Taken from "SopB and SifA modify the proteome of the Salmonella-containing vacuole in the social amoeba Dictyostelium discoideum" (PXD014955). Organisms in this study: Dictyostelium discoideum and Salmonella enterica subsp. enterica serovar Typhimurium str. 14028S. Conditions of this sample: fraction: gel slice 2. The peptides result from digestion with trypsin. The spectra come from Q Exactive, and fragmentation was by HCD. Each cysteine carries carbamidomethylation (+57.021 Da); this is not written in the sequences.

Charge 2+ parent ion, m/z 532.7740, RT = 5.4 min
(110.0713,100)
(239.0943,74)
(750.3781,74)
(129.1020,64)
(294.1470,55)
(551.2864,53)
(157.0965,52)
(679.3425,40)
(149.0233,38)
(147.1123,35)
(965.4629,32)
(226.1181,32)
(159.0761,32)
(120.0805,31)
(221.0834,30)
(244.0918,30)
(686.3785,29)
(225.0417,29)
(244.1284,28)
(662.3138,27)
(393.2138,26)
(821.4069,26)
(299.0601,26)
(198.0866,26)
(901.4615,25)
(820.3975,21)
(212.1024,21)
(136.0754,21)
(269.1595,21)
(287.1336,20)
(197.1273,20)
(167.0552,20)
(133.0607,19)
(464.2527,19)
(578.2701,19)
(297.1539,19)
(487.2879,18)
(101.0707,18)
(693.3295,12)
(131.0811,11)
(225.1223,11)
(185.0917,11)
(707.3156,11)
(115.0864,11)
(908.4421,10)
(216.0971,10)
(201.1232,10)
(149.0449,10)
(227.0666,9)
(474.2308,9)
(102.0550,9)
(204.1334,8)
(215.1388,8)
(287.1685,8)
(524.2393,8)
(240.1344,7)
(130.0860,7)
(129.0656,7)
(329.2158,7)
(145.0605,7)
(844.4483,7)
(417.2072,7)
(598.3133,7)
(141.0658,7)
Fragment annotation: 147.1123 = y(1); 294.1470 = y(2); 393.2138 = y(3); 464.2527 = y(4); 551.2864 = y(5); 679.3425 = y(6); 750.3781 = y(7); 821.4069 = y(8); 908.4421 = y(9); 965.4629 = y(10); 157.0965 = b(2); 244.1284 = b(3); 130.0860 = y(1)-NH3; 329.2158 = y(3)-CH4SO; 487.2879 = y(5)-CH4SO; 662.3138 = y(6)-NH3; 686.3785 = y(7)-CH4SO; 844.4483 = y(9)-CH4SO; 474.2308 = y(10)-H2O++; 226.1181 = b(3)-H2O; 297.1539 = b(4)-H2O; 129.1020 = a(2); 131.0811 = int SA-CO; 141.0658 = int SA-H2O; 145.0605 = int GS; 159.0761 = int SA; 198.0866 = int QS-H2O; 216.0971 = int QS; 287.1336 = int AQS; 101.0707 = immonium Q
Hits:
* VGSAAQSAVM(+15.99)K | confident
PTMs: oxidation on M10
Formula: C43H77N13O16S
Monoisotopic mass: 1063.5332 Da
Species: Dictyostelium discoideum
Neutral mass: 1063.533 Da
Order not shown by the fragments: none